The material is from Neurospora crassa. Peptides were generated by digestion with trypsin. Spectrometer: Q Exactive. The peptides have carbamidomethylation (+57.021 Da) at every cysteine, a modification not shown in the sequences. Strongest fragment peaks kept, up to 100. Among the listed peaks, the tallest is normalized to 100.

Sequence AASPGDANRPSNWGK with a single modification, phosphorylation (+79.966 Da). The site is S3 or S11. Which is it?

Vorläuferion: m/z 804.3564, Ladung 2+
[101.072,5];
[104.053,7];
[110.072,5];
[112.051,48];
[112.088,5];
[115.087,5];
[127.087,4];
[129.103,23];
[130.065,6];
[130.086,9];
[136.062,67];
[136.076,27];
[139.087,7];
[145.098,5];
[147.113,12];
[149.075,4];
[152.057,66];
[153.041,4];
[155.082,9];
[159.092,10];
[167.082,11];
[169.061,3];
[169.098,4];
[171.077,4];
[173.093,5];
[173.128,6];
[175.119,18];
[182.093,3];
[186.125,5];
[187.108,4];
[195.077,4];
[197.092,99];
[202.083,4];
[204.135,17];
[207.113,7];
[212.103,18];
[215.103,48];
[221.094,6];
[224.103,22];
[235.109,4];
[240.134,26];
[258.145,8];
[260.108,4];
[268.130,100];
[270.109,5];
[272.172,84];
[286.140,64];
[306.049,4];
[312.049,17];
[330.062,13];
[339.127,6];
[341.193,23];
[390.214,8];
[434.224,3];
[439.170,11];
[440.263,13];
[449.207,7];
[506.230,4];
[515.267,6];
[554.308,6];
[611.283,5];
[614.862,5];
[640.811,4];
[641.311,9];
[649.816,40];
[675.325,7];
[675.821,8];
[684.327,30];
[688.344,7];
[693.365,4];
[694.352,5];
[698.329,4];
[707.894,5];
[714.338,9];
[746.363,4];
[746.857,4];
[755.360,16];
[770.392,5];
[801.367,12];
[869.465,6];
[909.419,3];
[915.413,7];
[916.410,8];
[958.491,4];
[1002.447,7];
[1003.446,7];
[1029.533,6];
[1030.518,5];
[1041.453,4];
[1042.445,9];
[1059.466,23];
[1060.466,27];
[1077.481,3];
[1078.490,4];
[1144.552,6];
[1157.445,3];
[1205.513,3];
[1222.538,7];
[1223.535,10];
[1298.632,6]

The modification must be on S3, not on S11, to fit y9^2 at 515.267, y12^2 at 649.816 and y6 at 688.344. The modification lies on S3, hence AAS[Phospho]PGDANRPSNWGK.

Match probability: 90%
Matched peaks:
- 649.816: y12^2
- 684.327: y13-98^2
- 129.103: y1-18
- 212.103: b3-98
- 204.135: y2
- 755.360: prec-98^2
- 147.113: y1
- 159.092: immonium W
- 130.086: y1-17
- 641.311: y12-17^2
- 390.214: y3
- 688.344: y6
- 515.267: y9^2
- 1144.552: y10
- 1029.533: y9
- 1298.632: y12
- 115.087: a2
- 186.125: y2-18
- 112.088: immonium R-17
- 640.811: y12-18^2
- 187.108: y2-17
- 958.491: y8